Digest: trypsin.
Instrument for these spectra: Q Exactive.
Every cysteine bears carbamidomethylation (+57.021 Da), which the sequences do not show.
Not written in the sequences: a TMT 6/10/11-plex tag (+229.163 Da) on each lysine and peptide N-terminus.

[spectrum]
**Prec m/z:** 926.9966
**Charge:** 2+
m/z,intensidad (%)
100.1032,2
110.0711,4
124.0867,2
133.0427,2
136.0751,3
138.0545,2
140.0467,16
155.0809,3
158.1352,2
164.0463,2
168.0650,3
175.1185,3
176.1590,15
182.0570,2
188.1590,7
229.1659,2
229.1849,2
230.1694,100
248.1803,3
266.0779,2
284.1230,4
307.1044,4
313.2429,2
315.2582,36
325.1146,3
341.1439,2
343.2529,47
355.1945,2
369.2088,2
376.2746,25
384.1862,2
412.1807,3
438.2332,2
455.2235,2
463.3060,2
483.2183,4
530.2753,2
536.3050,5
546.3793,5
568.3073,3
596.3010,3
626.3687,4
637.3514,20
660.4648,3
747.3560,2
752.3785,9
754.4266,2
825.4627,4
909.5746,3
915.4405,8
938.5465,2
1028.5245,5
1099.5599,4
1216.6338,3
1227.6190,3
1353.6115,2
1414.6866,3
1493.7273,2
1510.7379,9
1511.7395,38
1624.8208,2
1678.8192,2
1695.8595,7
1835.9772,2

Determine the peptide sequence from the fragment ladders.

Precursor m/z = 926.9966, charge = 2+, neutral mass = 1851.979 Da.

The y series is read from the C-terminus and starts from water plus a proton (19.018):
y1 376.2746: +357.2568 = K(+229.16)
y2 536.3050: +160.0304 = C(+57.02)
y3 637.3514: +101.0464 = T
y4 752.3785: +115.0271 = D
y5 915.4405: +163.0620 = Y
y6 1028.5245: +113.0840 = L/I
y7 1099.5599: +71.0354 = A
y(n) 1227.6190: +128.0591 = a gap that may be Q, or A + G (this step gives no order)
y(n) 1510.7379: +283.1189 = a gap that may be P + W (this step gives no order)
Remainder from the last y ion to MH+: 342.25 = L/I with the terminal +229.16

b ladder from the N-terminus, baseline proton = 1.007:
b1 343.2529: +342.2456 = L/I with the terminal +229.16
b(n) 626.3687: +283.1158 = a gap that may be P + W (this step gives no order)
b(n) 754.4266: +128.0579 = a gap that may be Q, or A + G (this step gives no order)
b(n) 825.4627: +71.0361 = A
b(n) 938.5465: +113.0838 = L/I
b(n) 1216.6338: +278.0873 = a gap that may be D + Y, or M + M(+15.99) (this step gives no order)
What remains between the final b ion and the whole peptide (MH+, less water)? 618.34 = an unresolved gap

Sequence with mass gaps: L[283.1158 Da][128.0579 Da]ALYDTCK. Each L may be isoleucine.

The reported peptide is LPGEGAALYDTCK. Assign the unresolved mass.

Gap 283.1158 -> PGE (283.117)
Gap 128.0579 -> GA (128.059)
Peptide mass: 1851.981 Da (calculated).

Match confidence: 0.99
Peak identities:
- 230.1694: whole tag
- 343.2529: b1
- 315.2582: a1
- 376.2746: y1
- 637.3514: y3
- 1510.7379: y12
- 752.3785: y4
- 915.4405: y5
- 536.3050: y2
- 1028.5245: y6
- 483.2183: PGEGAA internal
- 284.1230: PGE internal
- 1099.5599: y7
- 626.3687: b4
- 825.4627: b7
- 1227.6190: y9
- 155.0809: PG internal
- 412.1807: PGEGA internal
- 136.0751: imm Y
- 1216.6338: b10
- 754.4266: b6
- 341.1439: PGEG internal
- 747.3560: y12-NH3++
- 133.0427: imm C(cam)
- 938.5465: b8